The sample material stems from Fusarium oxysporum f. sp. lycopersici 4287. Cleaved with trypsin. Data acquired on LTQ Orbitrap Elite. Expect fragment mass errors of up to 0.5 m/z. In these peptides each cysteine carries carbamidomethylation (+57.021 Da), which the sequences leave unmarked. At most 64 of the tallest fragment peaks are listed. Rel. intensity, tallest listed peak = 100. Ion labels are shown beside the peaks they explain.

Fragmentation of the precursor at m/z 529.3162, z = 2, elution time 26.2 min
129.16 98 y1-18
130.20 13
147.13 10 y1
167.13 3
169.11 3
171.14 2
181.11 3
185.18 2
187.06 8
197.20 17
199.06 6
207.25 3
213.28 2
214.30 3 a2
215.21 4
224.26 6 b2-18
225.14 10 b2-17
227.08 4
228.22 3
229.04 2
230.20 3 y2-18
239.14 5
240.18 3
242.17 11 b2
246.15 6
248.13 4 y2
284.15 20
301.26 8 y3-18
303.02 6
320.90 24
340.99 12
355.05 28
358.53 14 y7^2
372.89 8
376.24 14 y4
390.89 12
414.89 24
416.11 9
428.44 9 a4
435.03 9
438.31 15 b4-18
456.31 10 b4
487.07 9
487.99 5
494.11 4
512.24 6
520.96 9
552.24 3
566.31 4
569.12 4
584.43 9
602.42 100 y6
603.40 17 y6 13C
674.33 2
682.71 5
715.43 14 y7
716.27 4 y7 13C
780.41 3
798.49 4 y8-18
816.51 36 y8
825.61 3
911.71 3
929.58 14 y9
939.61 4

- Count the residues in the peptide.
  Number of residues: 10.

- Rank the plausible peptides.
    KLTIPEGATK 0.99

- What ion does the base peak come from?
  m/z 602.42 is labelled y6, which refers to the last 6 residues (PEGATK), charge 1+.

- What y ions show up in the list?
  y1, y2, y4, y6, y7, y8 and y9.